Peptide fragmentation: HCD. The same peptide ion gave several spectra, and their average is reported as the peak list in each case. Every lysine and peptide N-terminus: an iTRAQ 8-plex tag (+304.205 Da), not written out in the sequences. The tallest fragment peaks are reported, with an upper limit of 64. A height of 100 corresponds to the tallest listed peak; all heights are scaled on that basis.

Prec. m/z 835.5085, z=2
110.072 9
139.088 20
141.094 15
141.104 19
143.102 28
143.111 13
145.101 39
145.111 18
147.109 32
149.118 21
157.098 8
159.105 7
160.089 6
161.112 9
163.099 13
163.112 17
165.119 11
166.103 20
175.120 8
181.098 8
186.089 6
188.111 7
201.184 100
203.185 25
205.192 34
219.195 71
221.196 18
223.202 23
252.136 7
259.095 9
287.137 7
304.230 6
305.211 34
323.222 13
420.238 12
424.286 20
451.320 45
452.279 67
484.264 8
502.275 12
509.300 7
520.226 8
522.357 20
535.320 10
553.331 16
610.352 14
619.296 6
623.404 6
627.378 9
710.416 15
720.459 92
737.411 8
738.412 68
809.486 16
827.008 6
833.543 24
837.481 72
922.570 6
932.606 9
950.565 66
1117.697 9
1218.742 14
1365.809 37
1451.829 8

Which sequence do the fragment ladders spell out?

For the precursor at m/z 835.5085 in charge state 2+, the neutral mass is 1669.002 Da.

Take water plus a proton (19.018) as the start and read the y series from the C-terminus:
y1 451.320: +432.302 = K(+304.21)
y2 522.357: +71.037 = A
y3 623.404: +101.047 = T
y4 720.459: +97.055 = P
y5 833.543: +113.084 = L/I
y6 932.606: +99.063 = V
y8 1117.697: +185.091 = perhaps A + N, or G + Q (order unknown)
y9 1218.742: +101.045 = T
What is left from the last y ion to MH+: 451.27 = F with the terminal +304.21

Start at 1.007 (a proton) and follow the b series from the N-terminus:
b1 452.279: +451.272 = F with the terminal +304.21
b2 553.331: +101.052 = T
b3 610.352: +57.021 = G
b4 738.412: +128.060 = Q
b5 837.481: +99.069 = V
b6 950.565: +113.084 = L/I

With a calculated mass of 1669.002 Da, FTGQVLPTAK is the matched peptide. Note that the steps do not separate L from I.

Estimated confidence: firm
Fragment matches: y1 (451.32), y2 (522.36), y3 (623.40), y4 (720.46), y5 (833.54), y6 (932.61), y8 (1117.70), y9 (1218.74), b1 (452.28), b2 (553.33), b3 (610.35), b4 (738.41), b5 (837.48), b6 (950.57), b2-H2O (535.32), a1 (424.29), a4 (710.42), a5 (809.49), a6 (922.57), int. TGQ (287.14), cleaved tag (305.21)